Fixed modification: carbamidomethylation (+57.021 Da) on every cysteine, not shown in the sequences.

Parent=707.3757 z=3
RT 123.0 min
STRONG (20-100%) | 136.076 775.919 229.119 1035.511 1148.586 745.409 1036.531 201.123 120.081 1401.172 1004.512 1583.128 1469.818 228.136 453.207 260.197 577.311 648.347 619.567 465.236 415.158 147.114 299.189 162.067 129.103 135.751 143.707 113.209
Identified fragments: {"147.114": "y1 +K", "260.197": "y2 +L", "577.311": "y5 +TSE", "648.347": "y6 +A", "745.409": "y7 +P", "775.919": "y14++", "229.119": "b2 +LD", "1035.511": "b9", "1148.586": "b10 +L", "129.103": "y1-H2O", "201.123": "a2", "228.136": "NI internal"}
Best match: LDLDISNIELINPATSELK and a sodium ion in place of a proton (+21.982 Da), position not fixed by the fragments (fairly high)
Protein match: Phosphate acetyltransferase (pta, P65862)
Taxon: Staphylococcus aureus
Observed mass: 2119.105 Da

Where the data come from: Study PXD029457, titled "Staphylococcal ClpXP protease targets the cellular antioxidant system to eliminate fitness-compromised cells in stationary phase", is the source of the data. Species: Staphylococcus aureus. The digest was prepared with trypsin. The instrument used was Orbitrap Fusion Lumos.